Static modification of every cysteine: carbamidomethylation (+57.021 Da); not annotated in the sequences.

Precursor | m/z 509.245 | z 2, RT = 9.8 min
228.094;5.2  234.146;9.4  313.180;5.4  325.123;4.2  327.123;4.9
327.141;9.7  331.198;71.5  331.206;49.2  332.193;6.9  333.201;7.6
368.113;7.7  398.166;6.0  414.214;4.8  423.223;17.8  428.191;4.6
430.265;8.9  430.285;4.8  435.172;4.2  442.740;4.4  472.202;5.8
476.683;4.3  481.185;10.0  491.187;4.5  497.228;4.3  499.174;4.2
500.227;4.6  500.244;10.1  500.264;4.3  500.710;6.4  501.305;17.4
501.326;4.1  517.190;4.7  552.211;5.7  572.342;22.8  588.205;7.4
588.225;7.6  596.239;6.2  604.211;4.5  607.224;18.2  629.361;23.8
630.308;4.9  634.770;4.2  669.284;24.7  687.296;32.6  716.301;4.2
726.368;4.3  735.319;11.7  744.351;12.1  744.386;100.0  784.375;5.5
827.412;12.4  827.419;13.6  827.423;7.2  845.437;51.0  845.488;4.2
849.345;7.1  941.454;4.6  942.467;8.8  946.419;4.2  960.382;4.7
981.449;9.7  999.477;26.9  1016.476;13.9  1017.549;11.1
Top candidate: GDTN(deam)GAAVPSK, almost certain, 99%
Chemical formula: C41H68N12O18 | Calculated monoisotopic mass: 1016.4775 Da | Share of listed intensity explained: 52% | Cleavages seen: 8 of 10 | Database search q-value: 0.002
Peaks accounted for:
744.39 → y8
331.20 → y3
845.44 → y9
687.30 → b8
669.28 → b8-H2O
629.36 → y7
572.34 → y6
423.22 → y9 2+
501.31 → y5
500.24 → precursor-H2O 2+
234.15 → y2
430.27 → y4
588.23 → b7
827.42 → y9-H2O
414.21 → y9-H2O 2+
517.19 → b6
499.17 → b6-H2O

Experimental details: Proteolytic enzyme: trypsin. The measurements used autoflex as the mass spectrometer and CID for fragmentation.